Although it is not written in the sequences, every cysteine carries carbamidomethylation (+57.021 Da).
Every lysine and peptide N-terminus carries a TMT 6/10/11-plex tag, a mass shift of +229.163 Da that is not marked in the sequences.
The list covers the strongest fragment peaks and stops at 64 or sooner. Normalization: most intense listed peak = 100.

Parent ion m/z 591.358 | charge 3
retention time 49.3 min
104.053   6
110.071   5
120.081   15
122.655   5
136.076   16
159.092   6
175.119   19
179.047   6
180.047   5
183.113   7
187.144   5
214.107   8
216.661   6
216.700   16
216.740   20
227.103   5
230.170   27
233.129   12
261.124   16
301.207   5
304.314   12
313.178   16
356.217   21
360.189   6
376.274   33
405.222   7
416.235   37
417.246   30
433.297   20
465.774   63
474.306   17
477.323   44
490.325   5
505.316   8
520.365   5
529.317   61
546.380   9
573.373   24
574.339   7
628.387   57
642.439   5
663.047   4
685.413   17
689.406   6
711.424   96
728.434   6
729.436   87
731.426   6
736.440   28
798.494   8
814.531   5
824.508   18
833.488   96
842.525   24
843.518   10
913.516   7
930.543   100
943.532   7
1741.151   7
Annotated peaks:
  930.543 y8
  711.424 b5-H2O
  833.488 y7
  729.436 b5
  465.774 y8++
  529.317 b3
  628.387 b4
  416.235 b2
  417.246 y7++
  736.440 y6
  230.170 whole tag
  573.373 y5
  842.525 b6
  175.119 y1
  824.508 b6-H2O
  474.306 y4
  136.076 immonium Y
  261.124 int PY
  233.129 int PY-CO
  913.516 y8-NH3
  360.189 int PYV
  301.207 b1
ID: ADLVTLPPYVTVVR
Certainty: 0.99
Modifications: only the fixed ones
Elemental formula: C80[13C]4H139N18[15N]O22
Calculated monoisotopic mass: 1771.0447 Da
Share of listed intensity explained: 69%
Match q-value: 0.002
Stretches of unproven order: T11-V13

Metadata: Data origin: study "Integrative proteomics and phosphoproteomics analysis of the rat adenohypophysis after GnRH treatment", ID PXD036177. The specimen is from Rattus norvegicus. Conditions of this sample: material: adenohypophysis; multiplexed conditions: negative control and GnRH (gonadorelin) treated. Proteolysis: trypsin. The measurements used Q Exactive HF as the mass spectrometer and HCD for fragmentation.